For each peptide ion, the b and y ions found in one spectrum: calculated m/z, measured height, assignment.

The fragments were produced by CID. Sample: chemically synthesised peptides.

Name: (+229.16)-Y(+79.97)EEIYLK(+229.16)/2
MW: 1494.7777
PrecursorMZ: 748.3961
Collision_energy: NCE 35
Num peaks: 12
376.276 75 y1
473.200 25 b1
489.360 57 y2
602.242 27 b2
652.423 100 y3
731.285 73 b3
765.507 52 y4
844.369 68 b4
894.550 33 y5
1007.432 63 b5
1023.592 27 y6
1120.516 70 b6

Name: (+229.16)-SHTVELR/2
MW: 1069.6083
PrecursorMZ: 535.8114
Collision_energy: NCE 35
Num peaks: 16
175.119 17 y1
288.203 83 y2
317.202 11 b1
327.692 2 b4 2+
377.714 4 y6 2+
392.214 19 b5 2+
417.246 3 y3
448.756 7 b6 2+
454.261 8 b2
516.314 6 y4
555.309 6 b3
617.362 7 y5
654.377 11 b4
754.421 11 y6
783.420 100 b5
896.504 15 b6

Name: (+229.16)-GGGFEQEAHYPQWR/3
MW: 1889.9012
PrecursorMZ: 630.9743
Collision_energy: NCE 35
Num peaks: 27
344.213 2 b2
361.198 3 y2
375.190 2 y5 2+
401.235 6 b3
443.720 19 y6 2+
479.238 12 y7 2+
489.257 3 y3
548.303 21 b4
571.775 71 b9 2+
586.310 100 y4
607.789 10 y9 2+
653.307 26 b10 2+
672.310 2 y10 2+
677.346 30 b5
701.833 3 b11 2+
745.844 1 y11 2+
749.373 54 y5
765.862 11 b12 2+
802.866 2 y13 2+
805.404 13 b6
858.902 11 b13 2+
886.432 29 y6
934.447 18 b7
957.469 8 y7
1005.484 40 b8
1086.512 3 y8
1142.543 1 b9